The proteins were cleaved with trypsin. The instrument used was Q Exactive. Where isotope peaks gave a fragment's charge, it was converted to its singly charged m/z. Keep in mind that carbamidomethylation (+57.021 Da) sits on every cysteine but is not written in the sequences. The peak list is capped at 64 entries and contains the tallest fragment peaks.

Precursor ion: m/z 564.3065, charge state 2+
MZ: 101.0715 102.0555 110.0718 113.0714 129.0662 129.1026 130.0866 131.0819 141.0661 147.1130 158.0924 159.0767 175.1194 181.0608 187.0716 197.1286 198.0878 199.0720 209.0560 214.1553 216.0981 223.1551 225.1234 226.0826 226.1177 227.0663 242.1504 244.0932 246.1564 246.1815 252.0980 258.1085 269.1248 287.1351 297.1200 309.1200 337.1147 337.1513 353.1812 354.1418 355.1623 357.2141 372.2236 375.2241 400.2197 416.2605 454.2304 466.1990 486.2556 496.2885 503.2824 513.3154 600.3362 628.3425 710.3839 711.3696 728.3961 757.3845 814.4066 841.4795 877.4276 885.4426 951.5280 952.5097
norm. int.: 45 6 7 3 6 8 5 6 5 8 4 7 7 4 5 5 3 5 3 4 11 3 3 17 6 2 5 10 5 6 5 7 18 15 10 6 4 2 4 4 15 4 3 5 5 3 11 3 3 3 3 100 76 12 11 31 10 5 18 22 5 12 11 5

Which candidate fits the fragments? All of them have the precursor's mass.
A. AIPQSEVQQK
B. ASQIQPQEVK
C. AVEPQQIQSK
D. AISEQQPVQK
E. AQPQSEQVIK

Candidate B: ASQIQPQEVK.

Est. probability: 0.99
What each peak is:
- 101.0715: immonium Q
- 102.0555: immonium E
- 129.1026: y(1)-H2O
- 130.0866: y(1)-NH3
- 131.0819: a(2)
- 141.0661: b(2)-H2O
- 147.1130: y(1)
- 159.0767: b(2)
- 246.1815: y(2)
- 269.1248: b(3)-H2O
- 287.1351: b(3)
- 337.1513: internal-PQE-H2O
- 355.1623: internal-PQE
- 357.2141: y(3)-H2O
- 372.2236: a(4)
- 375.2241: y(3)
- 400.2197: b(4)
- 454.2304: internal-PQEV
- 486.2556: y(4)-NH3
- 503.2824: y(4)
- 600.3362: y(5)
- 710.3839: y(6)-H2O
- 711.3696: y(6)-NH3
- 728.3961: y(6)
- 841.4795: y(7)
- 951.5280: y(8)-H2O
- 952.5097: y(8)-NH3